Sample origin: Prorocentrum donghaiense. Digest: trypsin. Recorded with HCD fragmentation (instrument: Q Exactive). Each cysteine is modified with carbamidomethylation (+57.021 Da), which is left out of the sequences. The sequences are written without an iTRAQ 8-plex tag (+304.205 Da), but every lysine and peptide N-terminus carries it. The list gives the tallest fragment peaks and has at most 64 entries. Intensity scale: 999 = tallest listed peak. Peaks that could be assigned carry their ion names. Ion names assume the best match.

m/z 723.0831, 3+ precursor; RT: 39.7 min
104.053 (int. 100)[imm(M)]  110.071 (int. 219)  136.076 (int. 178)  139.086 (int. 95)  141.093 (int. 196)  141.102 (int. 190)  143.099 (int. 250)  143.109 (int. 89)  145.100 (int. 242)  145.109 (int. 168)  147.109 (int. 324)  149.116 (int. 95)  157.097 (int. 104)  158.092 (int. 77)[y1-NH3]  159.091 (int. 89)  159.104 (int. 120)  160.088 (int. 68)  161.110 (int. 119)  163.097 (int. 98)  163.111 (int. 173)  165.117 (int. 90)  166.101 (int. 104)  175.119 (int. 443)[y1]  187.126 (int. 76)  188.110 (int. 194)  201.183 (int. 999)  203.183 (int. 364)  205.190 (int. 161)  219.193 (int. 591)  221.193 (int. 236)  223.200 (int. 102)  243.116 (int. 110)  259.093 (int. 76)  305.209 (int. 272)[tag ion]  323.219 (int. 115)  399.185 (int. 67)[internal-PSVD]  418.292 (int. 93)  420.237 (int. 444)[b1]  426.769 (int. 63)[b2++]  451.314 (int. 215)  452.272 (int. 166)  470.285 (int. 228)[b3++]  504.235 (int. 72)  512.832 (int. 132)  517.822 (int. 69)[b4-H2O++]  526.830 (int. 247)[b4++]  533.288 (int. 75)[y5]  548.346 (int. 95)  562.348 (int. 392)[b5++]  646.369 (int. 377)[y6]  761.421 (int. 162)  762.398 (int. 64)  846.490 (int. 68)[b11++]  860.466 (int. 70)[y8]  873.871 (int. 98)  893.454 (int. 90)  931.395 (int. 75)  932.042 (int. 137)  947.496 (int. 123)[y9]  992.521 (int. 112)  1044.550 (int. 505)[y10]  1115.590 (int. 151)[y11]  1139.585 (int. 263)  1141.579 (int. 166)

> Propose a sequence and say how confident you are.
DKSLAPSVDLGMVAR [very high, 99%]